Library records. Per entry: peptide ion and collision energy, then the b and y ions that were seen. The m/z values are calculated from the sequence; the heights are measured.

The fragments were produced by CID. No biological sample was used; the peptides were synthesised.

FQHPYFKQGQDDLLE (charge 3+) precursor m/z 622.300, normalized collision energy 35
207.100 1 b_3(2+)
261.145 5 y_2
276.134 1 b_2
337.158 1 b_5(2+)
374.229 1 y_3
410.692 1 b_6(2+)
413.193 1 b_3
474.740 1 b_7(2+)
489.255 1 y_4
510.246 1 b_4
523.262 1 y_9(2+)
567.280 2 b_9(2+)
596.796 1 y_10(2+)
604.282 4 y_5
631.309 1 b_10(2+)
673.309 1 b_5
678.328 1 y_11(2+)
688.823 2 b_11(2+)
726.854 1 y_12(2+)
732.341 1 y_6
746.336 5 b_12(2+)
789.362 1 y_7
795.383 3 y_13(2+)
802.878 75 b_13(2+)
820.378 2 b_6
859.413 100 y_14(2+)
859.420 100 b_14(2+)
917.421 1 y_8
948.473 1 b_7
1045.516 1 y_9
1076.531 1 b_8
1133.553 1 b_9
1192.584 1 y_10
1261.611 1 b_10
1355.648 1 y_11
1376.638 1 b_11

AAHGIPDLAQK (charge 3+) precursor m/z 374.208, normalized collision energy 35
138.089 1 y_2(2+)
143.081 1 b_2
147.113 2 y_1
173.608 1 y_3(2+)
225.627 7 b_5(2+)
230.150 15 y_4(2+)
274.153 9 b_6(2+)
275.171 9 y_2
280.140 1 b_3
287.663 1 y_5(2+)
331.666 34 b_7(2+)
336.190 100 y_6(2+)
337.162 4 b_4
346.208 54 y_3
388.208 35 b_8(2+)
392.732 1 y_7(2+)
423.727 9 b_9(2+)
450.246 55 b_5
459.293 23 y_4
525.291 1 y_10(2+)
547.299 1 b_6
574.320 11 y_5
662.326 17 b_7
671.372 8 y_6
775.410 1 b_8
841.478 1 y_8
846.447 1 b_9

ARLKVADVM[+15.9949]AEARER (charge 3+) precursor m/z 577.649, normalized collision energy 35
175.119 7 y_1
228.146 5 b_2
230.635 1 y_3(2+)
235.166 1 b_4(2+)
266.154 24 y_4(2+)
284.700 1 b_5(2+)
304.162 3 y_2
320.219 2 b_6(2+)
330.675 1 y_5(2+)
341.230 1 b_3
366.193 5 y_6(2+)
377.732 4 b_7(2+)
427.266 4 b_8(2+)
439.711 2 y_7(2+)
460.263 2 y_3
469.325 7 b_4
489.245 100 y_8(2+)
500.784 2 b_9(2+)
531.300 6 y_4
536.303 7 b_10(2+)
568.393 18 b_5
582.277 1 y_10(2+)
631.812 5 y_11(2+)
636.342 1 b_12(2+)
639.430 4 b_6
660.342 2 y_5
695.859 4 y_12(2+)
714.393 13 b_13(2+)
731.379 4 y_6
752.401 22 y_13(2+)
754.457 84 b_7
778.914 38 b_14(2+)
830.452 1 y_14(2+)
853.525 3 b_8
878.415 1 y_7
977.483 1 y_8
1000.561 1 b_9
1071.598 1 b_10
1200.641 4 b_11

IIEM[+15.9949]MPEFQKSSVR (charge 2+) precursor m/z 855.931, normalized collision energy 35
274.187 1 y_2
356.218 8 b_3
361.219 5 y_3
426.240 2 y_7(2+)
448.251 11 y_4
503.253 6 b_4
539.288 13 y_9(2+)
576.346 13 y_5
604.808 4 y_10(2+)
632.309 3 b_10(2+)
634.294 18 b_5
675.825 5 b_11(2+)
678.326 29 y_11(2+)
704.405 10 y_6
731.347 4 b_6
742.847 49 y_12(2+)
799.389 30 y_13(2+)
851.473 4 y_7
860.389 2 b_7
980.516 3 y_8
1007.458 6 b_8
1077.569 100 y_9
1135.516 5 b_9
1208.609 18 y_10
1263.611 1 b_10
1350.643 3 b_11
1355.645 3 y_11
1437.675 1 b_12
1484.687 5 y_12
1536.744 10 b_13
1597.771 1 y_13

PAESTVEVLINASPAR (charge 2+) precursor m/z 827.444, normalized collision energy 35
246.156 1 y_2
298.140 12 b_3
343.209 44 y_3
385.172 7 b_4
421.248 1 y_8(2+)
430.241 61 y_4
486.219 6 b_5
501.278 22 y_5
585.288 17 b_6
615.321 100 y_6
635.362 1 y_12(2+)
714.330 24 b_7
728.405 86 y_7
743.399 2 y_14(2+)
813.399 38 b_8
841.489 85 y_8
926.483 56 b_9
940.557 41 y_9
1039.567 42 b_10
1069.600 96 y_10
1153.610 12 b_11
1168.668 34 y_11
1224.647 52 b_12
1269.716 10 y_12
1311.679 41 b_13
1356.748 12 y_13
1408.732 1 b_14
1479.769 6 b_15
1485.791 5 y_14
1556.828 1 y_15

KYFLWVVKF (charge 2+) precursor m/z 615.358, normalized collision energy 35
276.663 2 b_4(2+)
292.166 13 b_2
294.181 27 y_2
393.250 21 y_3
419.237 14 b_6(2+)
439.234 7 b_3
468.771 1 b_7(2+)
469.779 2 y_7(2+)
492.318 18 y_4
532.818 80 b_8(2+)
551.310 11 y_8(2+)
552.318 36 b_4
678.397 15 y_5
738.397 16 b_5
791.481 9 y_6
837.466 31 b_6
936.534 100 b_7
938.550 26 y_7
1064.629 18 b_8
1101.613 62 y_8

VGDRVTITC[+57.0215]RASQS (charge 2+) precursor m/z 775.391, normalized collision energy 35
234.108 1 y_2
272.124 1 b_3
321.140 1 y_3
371.216 3 b_7(2+)
392.178 1 y_4
405.182 3 y_7(2+)
428.225 12 b_4
512.248 1 y_9(2+)
527.294 3 b_5
548.279 4 y_5
579.806 13 b_10(2+)
615.325 7 b_11(2+)
628.341 15 b_6
639.833 100 y_11(2+)
658.841 7 b_12(2+)
697.346 12 y_12(2+)
708.309 20 y_6
722.870 42 b_13(2+)
725.857 2 y_13(2+)
741.425 11 b_7
809.357 16 y_7
842.473 5 b_8
922.441 10 y_8
1002.504 3 b_9
1023.489 19 y_9
1122.557 16 y_10
1158.605 1 b_10
1229.642 1 b_11

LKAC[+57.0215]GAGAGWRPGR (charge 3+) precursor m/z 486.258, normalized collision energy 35
157.115 1 b_3(2+)
165.100 1 y_3(2+)
175.119 1 y_1
232.140 1 y_2
237.131 1 b_4(2+)
242.186 9 b_2
243.151 1 y_4(2+)
301.160 1 b_6(2+)
313.223 3 b_3
329.193 3 y_3
336.190 1 y_5(2+)
365.189 1 b_8(2+)
393.700 1 b_9(2+)
400.220 1 y_7(2+)
428.730 4 y_8(2+)
464.249 4 y_9(2+)
473.254 2 b_4
485.294 1 y_4
486.740 1 b_10(2+)
492.760 4 y_10(2+)
530.276 1 b_5
572.775 28 y_11(2+)
601.313 1 b_6
608.294 100 y_12(2+)
613.317 1 b_12(2+)
641.827 1 b_13(2+)
658.334 1 b_7
671.374 1 y_5
672.341 8 y_13(2+)
728.395 1 y_6
729.371 1 b_8
786.393 1 b_9
799.432 1 y_7
856.454 1 y_8
927.491 1 y_9
972.472 1 b_10
984.512 1 y_10

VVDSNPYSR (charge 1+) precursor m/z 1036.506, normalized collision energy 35
314.171 1 b_3
401.203 1 b_4
425.214 1 y_3
515.246 1 b_5
522.267 6 y_4
612.299 1 b_6
636.310 2 y_5
723.342 100 y_6
775.362 1 b_7
838.369 3 y_7
862.394 1 b_8
937.437 1 y_8

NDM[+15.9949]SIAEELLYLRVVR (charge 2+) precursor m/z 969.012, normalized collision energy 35
274.187 1 y_2
373.256 3 y_3
377.113 1 b_3
464.145 1 b_4
516.340 3 y_8(2+)
529.357 2 y_4
577.229 1 b_5
580.861 12 y_9(2+)
642.441 3 y_5
645.382 3 y_10(2+)
648.266 1 b_6
680.901 6 y_11(2+)
737.443 6 y_12(2+)
777.308 2 b_7
780.959 10 y_13(2+)
805.504 5 y_6
832.422 2 b_14(2+)
854.477 100 y_14(2+)
881.956 2 b_15(2+)
906.351 6 b_8
918.588 4 y_7
1019.435 1 b_9
1031.672 12 y_8
1132.519 1 b_10
1160.715 9 y_9
1289.758 2 y_10
1295.582 1 b_11
1360.795 2 y_11
1408.667 1 b_12
1473.879 1 y_12
1560.911 1 y_13
1564.768 3 b_13
1663.836 2 b_14
1762.904 8 b_15

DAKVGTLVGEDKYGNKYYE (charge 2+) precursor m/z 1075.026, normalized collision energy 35
311.124 1 y_2
315.166 1 b_3
414.235 11 b_4
421.243 1 b_9(2+)
471.256 4 b_5
474.187 1 y_3
543.277 1 b_11(2+)
572.304 3 b_6
590.269 1 y_9(2+)
602.282 5 y_4
607.325 1 b_12(2+)
683.302 2 y_11(2+)
685.388 9 b_7
716.325 2 y_5
717.367 2 b_14(2+)
773.346 10 y_6
774.389 4 b_15(2+)
784.456 16 b_8
789.378 3 y_13(2+)
838.436 27 b_16(2+)
839.902 3 y_14(2+)
841.478 3 b_9
868.412 2 y_15(2+)
917.947 13 y_16(2+)
919.968 33 b_17(2+)
936.410 13 y_7
970.520 10 b_10
981.994 18 y_17(2+)
1001.499 79 b_18(2+)
1017.513 100 y_18(2+)
1064.505 18 y_8
1085.547 16 b_11
1179.532 17 y_9
1213.642 10 b_12
1308.574 6 y_10
1365.596 48 y_11
1376.706 7 b_13
1433.727 5 b_14
1464.664 22 y_12
1547.770 6 b_15
1577.748 8 y_13
1675.865 4 b_16
1678.796 5 y_14
1735.817 17 y_15
1834.886 7 y_16
1838.928 1 b_17

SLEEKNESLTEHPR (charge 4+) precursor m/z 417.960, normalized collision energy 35
136.589 1 y_2(2+)
137.082 1 y_3(3+)
175.119 1 y_1
180.096 1 y_4(3+)
201.123 12 b_2
205.119 1 y_3(2+)
251.473 1 y_6(3+)
269.640 1 y_4(2+)
272.172 2 y_2
280.484 1 y_7(3+)
294.155 1 b_5(2+)
320.164 2 y_5(2+)
323.498 1 y_8(3+)
330.166 1 b_3
351.177 1 b_6(2+)
361.512 1 y_9(3+)
376.706 2 y_6(2+)
404.211 2 y_10(3+)
409.231 6 y_3
420.222 1 y_7(2+)
459.209 1 b_4
459.214 1 b_8(2+)
466.556 1 b_12(3+)
484.743 100 y_8(2+)
498.907 1 b_13(3+)
538.273 1 y_4
541.765 2 y_9(2+)
566.280 1 b_10(2+)
587.304 1 b_5
605.812 1 y_10(2+)
639.321 2 y_5
670.334 1 y_11(2+)
699.331 1 b_12(2+)
701.346 1 b_6
734.855 1 y_12(2+)
752.405 1 y_6
791.397 1 y_13(2+)
830.389 1 b_7
839.437 1 y_7
917.421 1 b_8
1030.505 1 b_9